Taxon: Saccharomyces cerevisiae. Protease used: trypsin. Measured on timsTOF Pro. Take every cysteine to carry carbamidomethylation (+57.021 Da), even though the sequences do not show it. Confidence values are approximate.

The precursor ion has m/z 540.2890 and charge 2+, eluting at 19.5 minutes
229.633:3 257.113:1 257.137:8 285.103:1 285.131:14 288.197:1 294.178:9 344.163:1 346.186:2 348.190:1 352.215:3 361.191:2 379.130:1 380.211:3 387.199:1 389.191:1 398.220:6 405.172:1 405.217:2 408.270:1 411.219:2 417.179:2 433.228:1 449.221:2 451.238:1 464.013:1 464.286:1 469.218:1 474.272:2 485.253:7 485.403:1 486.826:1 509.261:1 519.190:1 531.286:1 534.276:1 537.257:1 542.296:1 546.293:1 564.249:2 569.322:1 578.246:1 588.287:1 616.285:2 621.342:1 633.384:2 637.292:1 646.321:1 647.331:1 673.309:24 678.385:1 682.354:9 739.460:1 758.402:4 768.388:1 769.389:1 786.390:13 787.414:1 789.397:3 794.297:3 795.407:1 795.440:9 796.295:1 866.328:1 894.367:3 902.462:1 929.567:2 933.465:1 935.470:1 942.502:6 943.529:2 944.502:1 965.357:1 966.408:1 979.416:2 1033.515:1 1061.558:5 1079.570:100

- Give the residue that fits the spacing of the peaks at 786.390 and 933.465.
  The residue mass of phenylalanine (F) is 147.068, which matches the gap of 147.075.

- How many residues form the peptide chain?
  It contains 9 residues.

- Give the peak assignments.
  257.137: a2 | 285.131: b2 | 294.178: y2 | 348.190: internal FLS | 380.211: b3-H2O | 398.220: b3 | 449.221: internal MGIF | 464.286: y4 | 485.253: b4 | 531.286: p-H2O(2+) | 616.285: b5 | 673.309: b6 | 682.354: y6 | 758.402: a7 | 768.388: b7-H2O | 786.390: b7 | 795.440: y7 | 933.465: b8 | 942.502: y8 | 1079.570: p

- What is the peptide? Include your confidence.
  HFLSMGIFK (very high)

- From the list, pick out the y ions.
  y2, y4, y6, y7 and y8.

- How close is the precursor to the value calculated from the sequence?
  Calculated m/z: 540.2890; error: +0.1 ppm.

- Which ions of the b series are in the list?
  b2, b3, b4, b5, b6, b7 and b8.

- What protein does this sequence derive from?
  Uncharacterized peptidase YFR006W (YFR006W, P43590), residues 380 to 388.